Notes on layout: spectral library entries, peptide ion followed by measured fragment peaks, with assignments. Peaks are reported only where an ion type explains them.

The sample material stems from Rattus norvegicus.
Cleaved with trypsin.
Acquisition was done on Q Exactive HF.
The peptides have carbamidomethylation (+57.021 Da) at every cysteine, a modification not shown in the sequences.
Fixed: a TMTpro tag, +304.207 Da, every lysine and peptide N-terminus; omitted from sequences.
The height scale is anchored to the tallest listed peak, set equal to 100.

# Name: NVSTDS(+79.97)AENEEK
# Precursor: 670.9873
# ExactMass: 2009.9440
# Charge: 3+
Ion m/z|Int.|Ion
216.10|6|internal EN-CO
226.08|12|internal EN-H2O
244.09|11|internal EN
305.21|18|whole tag
373.14|5|internal ENE
419.26|33|b_1
451.32|100|y_1
490.33|10|a_2
518.33|59|b_2
562.35|18|y_2-H2O
580.36|70|y_2
587.35|14|b_3-H2O
605.36|56|b_3
678.41|7|a_4
688.39|29|b_4-H2O
691.40|14|y_3-H2O
706.40|36|b_4
709.40|30|y_3
806.42|12|y_4-NH3
821.43|16|b_5
823.45|24|y_4
890.45|31|b_6-H3PO4
935.46|7|y_5-NH3
961.49|18|b_7-H3PO4
1090.53|18|b_8-H3PO4
1333.62|7|b_10-H3PO4
//
Probability correct: 0.99

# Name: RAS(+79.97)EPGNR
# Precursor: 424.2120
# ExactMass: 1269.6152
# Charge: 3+
Ion m/z|Int.|Ion
112.09|15|immonium R-NH3
157.11|4|y_1-H2O
158.09|10|y_1-NH3
175.12|39|y_1
222.12|10|y_4++
231.16|18|b_1++
266.68|4|b_2++
269.12|6|internal PGN
272.13|5|y_2-NH3
305.21|5|whole tag
346.18|9|y_3
426.21|18|y_4-NH3
442.75|6|b_6-H3PO4++
443.24|100|y_4
499.77|7|b_7-H3PO4++
504.36|13|a_2
515.32|5|b_2-NH3
554.27|8|y_5-H2O
572.28|13|y_5
601.37|37|b_3-H3PO4
641.30|12|y_6-H3PO4
712.34|20|y_7-H3PO4
730.42|28|b_4-H3PO4
925.45|4|b_5
1270.62|9|prec
//
Probability correct: 0.99